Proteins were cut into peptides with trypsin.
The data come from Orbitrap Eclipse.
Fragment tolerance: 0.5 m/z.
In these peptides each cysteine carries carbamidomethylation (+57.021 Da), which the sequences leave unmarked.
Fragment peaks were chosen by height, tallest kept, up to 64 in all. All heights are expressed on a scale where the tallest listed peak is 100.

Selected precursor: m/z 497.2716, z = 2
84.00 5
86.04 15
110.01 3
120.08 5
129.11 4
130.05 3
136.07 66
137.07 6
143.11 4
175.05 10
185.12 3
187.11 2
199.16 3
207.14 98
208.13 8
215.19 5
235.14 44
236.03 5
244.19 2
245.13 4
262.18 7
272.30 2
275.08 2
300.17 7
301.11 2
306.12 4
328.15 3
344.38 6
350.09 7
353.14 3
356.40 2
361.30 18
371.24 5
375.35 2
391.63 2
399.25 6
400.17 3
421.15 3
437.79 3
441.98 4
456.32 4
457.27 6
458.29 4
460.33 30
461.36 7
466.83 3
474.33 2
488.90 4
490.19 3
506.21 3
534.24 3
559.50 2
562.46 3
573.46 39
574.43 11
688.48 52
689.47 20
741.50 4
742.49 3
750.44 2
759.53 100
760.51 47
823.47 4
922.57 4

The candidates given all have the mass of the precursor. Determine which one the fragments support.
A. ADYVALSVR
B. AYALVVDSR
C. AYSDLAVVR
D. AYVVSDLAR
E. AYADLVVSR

E fits best. b and y ions matched in the spectrum: 7 for A, 9 for B, 5 for C, 6 for D and 13 for E.

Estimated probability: 0.99
Assignments:
86.04	imm(L/I)
136.07	imm(Y)
175.05	y1
207.14	a2
235.14	b2
244.19	y2-H2O
262.18	y2
306.12	b3
361.30	y3
421.15	b4
460.33	y4
461.36	y4 iso1
534.24	b5
573.46	y5
574.43	y5 iso1
688.48	y6
689.47	y6 iso1
741.50	y7-H2O
759.53	y7
760.51	y7 iso1
922.57	y8